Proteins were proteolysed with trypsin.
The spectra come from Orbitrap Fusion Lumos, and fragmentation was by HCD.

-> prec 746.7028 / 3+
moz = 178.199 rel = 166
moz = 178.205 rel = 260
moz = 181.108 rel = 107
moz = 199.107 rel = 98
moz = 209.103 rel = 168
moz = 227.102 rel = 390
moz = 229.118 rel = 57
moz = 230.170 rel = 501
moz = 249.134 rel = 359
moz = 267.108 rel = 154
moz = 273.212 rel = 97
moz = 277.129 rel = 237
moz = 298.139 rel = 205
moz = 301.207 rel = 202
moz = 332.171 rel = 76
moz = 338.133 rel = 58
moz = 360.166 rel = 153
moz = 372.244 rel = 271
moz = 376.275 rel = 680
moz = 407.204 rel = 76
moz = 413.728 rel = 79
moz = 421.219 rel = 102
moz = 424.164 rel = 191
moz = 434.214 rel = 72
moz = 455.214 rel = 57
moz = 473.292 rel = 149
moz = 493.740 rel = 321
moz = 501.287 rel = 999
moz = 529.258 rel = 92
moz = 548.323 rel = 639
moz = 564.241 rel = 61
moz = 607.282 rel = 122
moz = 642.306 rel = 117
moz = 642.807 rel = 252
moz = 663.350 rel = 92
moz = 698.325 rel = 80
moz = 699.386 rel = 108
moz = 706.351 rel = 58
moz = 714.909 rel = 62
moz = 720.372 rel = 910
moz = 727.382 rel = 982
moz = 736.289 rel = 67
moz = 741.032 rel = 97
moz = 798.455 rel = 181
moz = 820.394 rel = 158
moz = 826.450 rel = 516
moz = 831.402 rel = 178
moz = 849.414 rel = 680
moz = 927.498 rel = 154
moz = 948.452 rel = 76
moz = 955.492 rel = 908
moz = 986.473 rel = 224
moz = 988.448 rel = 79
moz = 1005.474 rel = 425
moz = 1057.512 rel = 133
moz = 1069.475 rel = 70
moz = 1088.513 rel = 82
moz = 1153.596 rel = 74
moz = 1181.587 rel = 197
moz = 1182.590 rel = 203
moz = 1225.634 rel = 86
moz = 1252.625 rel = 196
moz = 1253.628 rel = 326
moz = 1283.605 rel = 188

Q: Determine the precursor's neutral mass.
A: 2237.087 Da [(m/z − 1.00728) × 3].

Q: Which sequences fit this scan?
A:
1) [TMT6plex]-AAEPEVEPEAHEGDGDK[TMT6plex]	firm

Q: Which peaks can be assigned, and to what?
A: 376.28 = y1 | 548.32 = y3 | 663.35 = y4 | 720.37 = y5 | 849.41 = y6 | 986.47 = y7 | 493.74 = y7²⁺ | 1057.51 = y8 | 529.26 = y8²⁺ | 1283.61 = y10 | 642.31 = y10²⁺ | 301.21 = b1 | 372.24 = b2 | 501.29 = b3 | 727.38 = b5 | 826.45 = b6 | 955.49 = b7 | 1181.59 = b9 | 1252.63 = b10 | 831.40 = y6-H2O | 273.21 = a1 | 473.29 = a3 | 699.39 = a5 | 798.46 = a6 | 927.50 = a7 | 1153.60 = a9 | 741.03 = precursor-NH3³⁺ | 181.11 = internal AH-CO | 199.11 = internal EP-CO | 209.10 = internal AH | 227.10 = internal EP | 229.12 = internal EV | 267.11 = internal HE | 298.14 = internal AEP | 455.21 = internal EPEV | 564.24 = internal PEAHE | 230.17 = whole tag | 1182.59 = b9 iso1

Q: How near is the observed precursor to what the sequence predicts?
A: Theoretical m/z = 746.7024, thus error = +0.5 ppm.